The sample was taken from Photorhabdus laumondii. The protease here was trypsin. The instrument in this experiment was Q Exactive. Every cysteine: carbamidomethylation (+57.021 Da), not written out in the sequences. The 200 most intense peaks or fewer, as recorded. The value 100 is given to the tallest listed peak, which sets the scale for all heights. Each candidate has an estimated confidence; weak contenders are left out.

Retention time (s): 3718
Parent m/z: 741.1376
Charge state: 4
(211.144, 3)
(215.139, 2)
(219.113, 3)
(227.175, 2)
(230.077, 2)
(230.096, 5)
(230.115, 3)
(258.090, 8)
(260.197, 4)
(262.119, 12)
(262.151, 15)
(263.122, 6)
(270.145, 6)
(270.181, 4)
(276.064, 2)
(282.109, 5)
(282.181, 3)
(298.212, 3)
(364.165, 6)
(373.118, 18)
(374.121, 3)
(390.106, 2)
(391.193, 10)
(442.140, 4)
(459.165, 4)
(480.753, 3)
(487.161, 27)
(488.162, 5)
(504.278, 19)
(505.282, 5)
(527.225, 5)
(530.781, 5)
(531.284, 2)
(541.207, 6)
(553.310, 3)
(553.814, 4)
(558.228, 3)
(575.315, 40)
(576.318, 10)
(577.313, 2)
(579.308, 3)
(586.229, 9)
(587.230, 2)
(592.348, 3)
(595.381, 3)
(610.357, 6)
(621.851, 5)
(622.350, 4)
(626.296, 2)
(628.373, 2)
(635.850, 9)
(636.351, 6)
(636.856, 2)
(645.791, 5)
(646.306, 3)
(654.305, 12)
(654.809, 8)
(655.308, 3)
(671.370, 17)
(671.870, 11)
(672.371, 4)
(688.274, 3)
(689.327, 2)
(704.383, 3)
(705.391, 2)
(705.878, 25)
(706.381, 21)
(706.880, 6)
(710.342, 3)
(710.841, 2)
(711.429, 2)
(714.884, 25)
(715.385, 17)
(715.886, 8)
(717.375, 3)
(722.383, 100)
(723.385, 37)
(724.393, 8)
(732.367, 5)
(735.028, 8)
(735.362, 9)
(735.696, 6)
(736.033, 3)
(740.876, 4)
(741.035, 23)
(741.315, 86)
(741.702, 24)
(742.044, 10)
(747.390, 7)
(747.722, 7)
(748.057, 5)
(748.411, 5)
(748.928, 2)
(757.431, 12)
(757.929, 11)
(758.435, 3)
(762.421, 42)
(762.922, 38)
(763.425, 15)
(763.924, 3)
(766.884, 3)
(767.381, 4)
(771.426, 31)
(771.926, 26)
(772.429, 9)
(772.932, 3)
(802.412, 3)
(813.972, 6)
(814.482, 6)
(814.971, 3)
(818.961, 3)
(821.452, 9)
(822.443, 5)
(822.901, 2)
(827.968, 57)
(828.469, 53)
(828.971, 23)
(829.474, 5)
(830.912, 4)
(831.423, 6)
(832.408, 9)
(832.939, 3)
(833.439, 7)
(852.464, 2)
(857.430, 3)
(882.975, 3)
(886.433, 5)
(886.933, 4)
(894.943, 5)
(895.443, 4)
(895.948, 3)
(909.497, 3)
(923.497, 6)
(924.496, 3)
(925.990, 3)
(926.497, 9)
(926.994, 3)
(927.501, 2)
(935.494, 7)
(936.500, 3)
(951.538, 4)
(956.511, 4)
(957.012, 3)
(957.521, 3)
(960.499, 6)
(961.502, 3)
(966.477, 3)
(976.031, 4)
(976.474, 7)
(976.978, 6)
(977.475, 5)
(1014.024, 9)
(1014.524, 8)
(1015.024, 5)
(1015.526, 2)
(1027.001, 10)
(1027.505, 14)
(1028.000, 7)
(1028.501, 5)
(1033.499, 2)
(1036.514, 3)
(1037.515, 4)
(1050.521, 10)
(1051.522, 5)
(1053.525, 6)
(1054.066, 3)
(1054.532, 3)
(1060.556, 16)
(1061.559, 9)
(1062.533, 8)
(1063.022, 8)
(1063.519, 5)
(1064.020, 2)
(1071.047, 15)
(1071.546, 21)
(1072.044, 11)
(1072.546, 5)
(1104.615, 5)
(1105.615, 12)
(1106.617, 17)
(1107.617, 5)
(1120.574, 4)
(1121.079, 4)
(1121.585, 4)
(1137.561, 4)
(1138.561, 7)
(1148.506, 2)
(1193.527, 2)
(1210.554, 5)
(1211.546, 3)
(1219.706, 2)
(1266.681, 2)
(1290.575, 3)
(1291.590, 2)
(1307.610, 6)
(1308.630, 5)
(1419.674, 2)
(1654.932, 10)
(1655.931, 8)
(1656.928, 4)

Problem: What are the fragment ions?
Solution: 722.383 y(6), 827.968 b(16)(2+), 828.469 b(16)(2+) iso1, 762.421 b(15)-H2O(2+), 575.315 y(5), 762.922 b(15)-H2O(2+) iso1, 723.385 y(6) iso1, 771.426 b(15)(2+), 487.161 int. PCDN, 771.926 b(15)(2+) iso1, 714.884 b(14)(2+), 705.878 b(14)-H2O(2+), 828.971 b(16)(2+) iso2, 706.381 b(14)-H2O(2+) iso1, 1071.546 b(20)(2+) iso1, 504.278 y(4), 373.118 int. PCD, 671.370 b(13)(2+), 715.385 b(14)(2+) iso1, 1060.556 b(10), 1071.047 b(20)(2+), 763.425 b(15)-H2O(2+) iso2, 262.151 y(2), 654.305 y(11)(2+), 671.870 b(13)(2+) iso1, 1072.044 b(20)(2+) iso2, 576.318 y(5) iso1, 1050.521 y(9), 391.193 y(3), 1654.932 b(16), 772.429 b(15)(2+) iso2, 1061.559 b(10) iso1, 635.850 b(12)(2+), 821.452 y(7), 1014.024 b(19)(2+), 586.229 int. PCDNV, 1014.524 b(19)(2+) iso1, 1063.022 b(20)-NH3(2+) iso1, 258.090 int. PC, 1655.931 b(16) iso1, 715.886 b(14)(2+) iso2, 654.809 y(11)(2+) iso1, 1062.533 b(20)-NH3(2+), 724.393 y(6) iso2, 747.722 b(21)(3+) iso1, 747.390 b(21)(3+), 935.494 y(8), 706.880 b(14)-H2O(2+) iso2, 923.497 b(9), 636.351 b(12)(2+) iso1, 1307.610 y(11), 488.162 int. PCDN iso1, 1072.546 b(20)(2+) iso3, 822.443 y(7) iso1, 645.791 y(11)-NH3(2+), 1015.024 b(19)(2+) iso2, 505.282 y(4) iso1, 1051.522 y(9) iso1, 829.474 b(16)(2+) iso3, 1063.519 b(20)-NH3(2+) iso2, 230.096 int. PC-CO, 1308.630 y(11) iso1, 530.781 b(10)(2+), 748.057 b(21)(3+) iso2, 1210.554 y(10), 672.371 b(13)(2+) iso2, 1120.574 b(21)(2+), 1121.079 b(21)(2+) iso1, 1656.928 b(16) iso2, 1121.585 b(21)(2+) iso2, 956.511 b(18)(2+), 374.121 int. PCD iso1, 655.308 y(11)(2+) iso2, 763.924 b(15)-H2O(2+) iso3, 1211.546 y(10) iso1, 957.012 b(18)(2+) iso1, 1290.575 y(11)-NH3, 579.308 b(11)(2+), 211.144 int. PL, 936.500 y(8) iso1, 772.932 b(15)(2+) iso3, 219.113 int. FA, 957.521 b(18)(2+) iso2, 282.181 int. PLA, 924.496 b(9) iso1, 818.961 b(16)-H2O(2+), 595.381 int. PLASLL, 276.064 int. CD, 390.106 int. CDN, 227.175 int. LL, 531.284 b(10)(2+) iso1, 1015.526 b(19)(2+) iso3, 1064.020 b(20)-NH3(2+) iso3, 636.856 b(12)(2+) iso2, 577.313 y(5) iso2, 587.230 int. PCDNV iso1, 230.077 int. DN, 1033.499 y(9)-NH3, 1193.527 y(10)-NH3, 1291.590 y(11)-NH3 iso1

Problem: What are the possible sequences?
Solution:
#1 VGVEAVRPDHPLASLLPCDNVFAIESR 99%

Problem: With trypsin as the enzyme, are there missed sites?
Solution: No site was missed.